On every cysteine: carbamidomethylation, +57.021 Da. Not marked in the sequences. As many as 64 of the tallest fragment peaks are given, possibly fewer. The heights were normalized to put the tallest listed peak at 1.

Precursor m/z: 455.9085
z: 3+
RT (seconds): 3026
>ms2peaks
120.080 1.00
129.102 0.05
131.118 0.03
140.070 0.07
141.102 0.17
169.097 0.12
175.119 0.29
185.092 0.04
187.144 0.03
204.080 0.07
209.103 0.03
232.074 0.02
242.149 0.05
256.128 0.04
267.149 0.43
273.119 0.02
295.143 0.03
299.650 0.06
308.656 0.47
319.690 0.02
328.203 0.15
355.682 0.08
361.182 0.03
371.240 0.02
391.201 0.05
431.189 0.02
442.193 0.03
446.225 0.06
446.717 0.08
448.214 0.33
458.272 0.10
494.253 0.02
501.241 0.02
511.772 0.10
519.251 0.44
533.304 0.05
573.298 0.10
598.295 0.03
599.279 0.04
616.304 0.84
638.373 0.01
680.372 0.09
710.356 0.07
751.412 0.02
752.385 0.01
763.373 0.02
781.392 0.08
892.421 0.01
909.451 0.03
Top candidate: ETILQAHDSPVR
Confidence: firm, 99%
Modified residues: none
Molecular formula: C58H96N18O20
Monoisotopic mass: 1364.7048 Da
Backbone bonds with an ion: 8 of 11
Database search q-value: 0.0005
Precursor neutral mass: 1364.704 Da
Cleavage: one end was not made by the enzyme
Order taken from the database: E1-I3, P10-V11
Peak labels: y1 = 175.119, y3 = 371.240, y4 = 458.272, y5 = 573.298, y6 = 710.356, y6++ = 355.682, y7 = 781.392, y7++ = 391.201, y8 = 909.451, y9++ = 511.772, y8-NH3 = 892.421, y8-H2O++ = 446.225, y8-NH3++ = 446.717

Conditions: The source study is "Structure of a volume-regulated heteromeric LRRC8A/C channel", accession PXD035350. The study's record names Homo sapiens and Mus musculus. The digestion used trypsin. Instrument: Orbitrap Exploris 480.